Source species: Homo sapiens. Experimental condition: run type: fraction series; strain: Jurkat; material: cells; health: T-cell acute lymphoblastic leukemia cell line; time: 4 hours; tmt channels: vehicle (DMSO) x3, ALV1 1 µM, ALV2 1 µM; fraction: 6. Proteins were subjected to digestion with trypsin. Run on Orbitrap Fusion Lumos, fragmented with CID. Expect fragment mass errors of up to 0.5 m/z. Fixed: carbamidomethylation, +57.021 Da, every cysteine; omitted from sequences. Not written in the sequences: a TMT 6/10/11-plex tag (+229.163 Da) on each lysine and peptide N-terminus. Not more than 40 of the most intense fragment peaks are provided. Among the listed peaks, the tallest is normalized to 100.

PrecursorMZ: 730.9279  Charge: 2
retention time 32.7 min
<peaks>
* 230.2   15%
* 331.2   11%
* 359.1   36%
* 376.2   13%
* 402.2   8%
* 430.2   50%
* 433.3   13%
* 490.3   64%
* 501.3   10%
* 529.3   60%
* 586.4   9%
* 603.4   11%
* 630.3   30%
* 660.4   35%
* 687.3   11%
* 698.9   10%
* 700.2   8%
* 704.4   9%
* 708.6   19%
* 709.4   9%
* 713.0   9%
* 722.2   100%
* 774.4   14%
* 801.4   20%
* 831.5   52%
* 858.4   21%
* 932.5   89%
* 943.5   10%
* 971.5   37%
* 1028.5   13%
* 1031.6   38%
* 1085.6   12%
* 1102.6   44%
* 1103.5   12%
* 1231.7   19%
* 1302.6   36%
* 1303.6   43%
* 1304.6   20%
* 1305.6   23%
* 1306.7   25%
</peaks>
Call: EAVTGNGIGGK (99%)
Modifications: only the fixed ones
Molecular formula: C57[13C]8H111N15[15N]2O20
Mass error: +0.8 ppm
Intensity explained: 77%
Cleavages seen: 10 of 10
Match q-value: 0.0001
Order not shown by the fragments: none
Identified fragments:
| m/z | ion |
|---|---|
| 376.2 | y1+ |
| 433.3 | y2+ |
| 490.3 | y3+ |
| 603.4 | y4+ |
| 660.4 | y5+ |
| 774.4 | y6+ |
| 831.5 | y7+ |
| 932.5 | y8+ |
| 1031.6 | y9+ |
| 1102.6 | y10+ |
| 359.1 | b1+ |
| 430.2 | b2+ |
| 529.3 | b3+ |
| 630.3 | b4+ |
| 687.3 | b5+ |
| 801.4 | b6+ |
| 858.4 | b7+ |
| 971.5 | b8+ |
| 1028.5 | b9+ |
| 1085.6 | b10+ |
| 586.4 | y4-NH3+ |
| 331.2 | a1+ |
| 402.2 | a2+ |
| 501.3 | a3+ |
| 943.5 | a8+ |
| 722.2 | prec-H2O++ |
| 1103.5 | y10+ 13C |